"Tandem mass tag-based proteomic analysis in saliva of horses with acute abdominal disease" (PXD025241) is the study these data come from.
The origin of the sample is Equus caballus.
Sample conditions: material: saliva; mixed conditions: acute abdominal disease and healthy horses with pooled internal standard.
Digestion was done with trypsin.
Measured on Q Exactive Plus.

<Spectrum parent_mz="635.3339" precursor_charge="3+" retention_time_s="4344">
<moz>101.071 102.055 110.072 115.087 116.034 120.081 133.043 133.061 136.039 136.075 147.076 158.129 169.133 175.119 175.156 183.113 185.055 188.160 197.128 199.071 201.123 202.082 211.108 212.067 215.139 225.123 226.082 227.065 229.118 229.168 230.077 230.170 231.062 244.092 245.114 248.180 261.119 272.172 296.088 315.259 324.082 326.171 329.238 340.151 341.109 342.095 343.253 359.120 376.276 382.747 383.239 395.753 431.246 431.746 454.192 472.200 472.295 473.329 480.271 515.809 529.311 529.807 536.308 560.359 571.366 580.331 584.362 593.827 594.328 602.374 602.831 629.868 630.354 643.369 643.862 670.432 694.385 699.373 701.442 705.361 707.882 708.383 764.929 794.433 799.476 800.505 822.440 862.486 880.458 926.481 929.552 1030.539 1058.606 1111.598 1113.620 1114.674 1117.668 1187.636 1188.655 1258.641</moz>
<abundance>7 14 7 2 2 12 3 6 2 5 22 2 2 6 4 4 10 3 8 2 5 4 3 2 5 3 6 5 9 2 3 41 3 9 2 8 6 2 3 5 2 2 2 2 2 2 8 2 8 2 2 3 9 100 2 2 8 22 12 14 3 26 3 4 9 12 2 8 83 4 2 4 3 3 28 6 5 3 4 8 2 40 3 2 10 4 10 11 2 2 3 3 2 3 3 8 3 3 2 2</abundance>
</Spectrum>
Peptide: (+229.16)-K(+229.16)C(+57.02)DPVEVELDNQ [99%]
Chemical formula: C75[13C]8H136N18[15N]2O28S; Theoretical neutral mass: 1902.9763 Da; Mass error: +1.9 ppm; Explained intensity: 58%; Measured neutral mass: 1902.980 Da; Specificity: one end was not made by the enzyme
Marked peaks:
101.071,imm Q
102.055,imm E
133.043,imm C(cam)
147.076,y1
169.133,int(PV-CO)
197.128,int(PV)
201.123,int(VE-CO)
202.082,int(DN-CO)
211.108,int(VE-H2O)
229.118,int(VE)
230.077,int(DN)
230.170,cleaved tag
244.092,y2-NH3
261.119,y2
326.171,int(PVE)
359.120,y3-NH3
431.746,b3^2+
472.200,y4-NH3
480.271,b4^2+
529.807,b5^2+
594.328,b6^2+
643.862,b7^2+
699.373,b8-H2O^2+
708.383,b8^2+
764.929,b9^2+
822.440,b10^2+
862.486,b3
1058.606,b5